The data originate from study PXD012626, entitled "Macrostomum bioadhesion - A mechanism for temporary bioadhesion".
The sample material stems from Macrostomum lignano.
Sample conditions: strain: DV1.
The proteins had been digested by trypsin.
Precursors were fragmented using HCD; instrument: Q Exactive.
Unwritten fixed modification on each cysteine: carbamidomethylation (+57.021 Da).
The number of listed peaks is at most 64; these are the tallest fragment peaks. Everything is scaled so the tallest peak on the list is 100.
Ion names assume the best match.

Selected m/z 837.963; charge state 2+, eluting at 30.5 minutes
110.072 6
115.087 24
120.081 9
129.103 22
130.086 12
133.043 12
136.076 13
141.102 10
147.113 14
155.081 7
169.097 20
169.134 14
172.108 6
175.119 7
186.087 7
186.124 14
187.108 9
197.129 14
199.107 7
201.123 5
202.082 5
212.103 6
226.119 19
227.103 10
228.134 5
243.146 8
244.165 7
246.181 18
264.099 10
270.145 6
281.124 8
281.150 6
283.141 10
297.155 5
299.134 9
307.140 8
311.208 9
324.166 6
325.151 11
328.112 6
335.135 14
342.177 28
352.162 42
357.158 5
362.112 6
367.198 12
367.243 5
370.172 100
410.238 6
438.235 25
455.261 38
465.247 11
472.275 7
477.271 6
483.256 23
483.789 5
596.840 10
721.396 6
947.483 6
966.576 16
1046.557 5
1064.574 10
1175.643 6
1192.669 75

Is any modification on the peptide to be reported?
No modifications to list.

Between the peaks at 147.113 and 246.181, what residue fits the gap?
The spacing comes out at 99.068. That corresponds to valine (V), residue mass 99.068.

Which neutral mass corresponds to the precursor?
1673.911 Da, obtained as 2 × (m/z − 1.00728).

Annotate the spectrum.
y1 +K = 147.113, y2 +V = 246.181, y4 +PE = 472.275, y8 = 966.576, y8²⁺ = 483.789, y10 +PE = 1192.669, y10²⁺ = 596.840, b3 +SGG = 202.082, b4 +P = 299.134, b5 +A = 370.172, b6 +I = 483.256, y1-H2O = 129.103, y1-NH3 = 130.086, y10-NH3 = 1175.643, b4-H2O = 281.124, b5-H2O = 352.162, b6-H2O = 465.247, a5 = 342.177, a6 = 455.261, PA-CO internal = 141.102, GP internal = 155.081, PA internal = 169.097, PE-CO internal = 199.107, GGP internal = 212.103, QP internal = 226.119, PE internal = 227.103, GGPA internal = 283.141, PIR internal = 367.243, PEPIRQ internal = 721.396

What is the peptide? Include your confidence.
SGGPAIPEPIRQPEVK
Estimated confidence: 0.99

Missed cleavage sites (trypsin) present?
1 in total, after R11.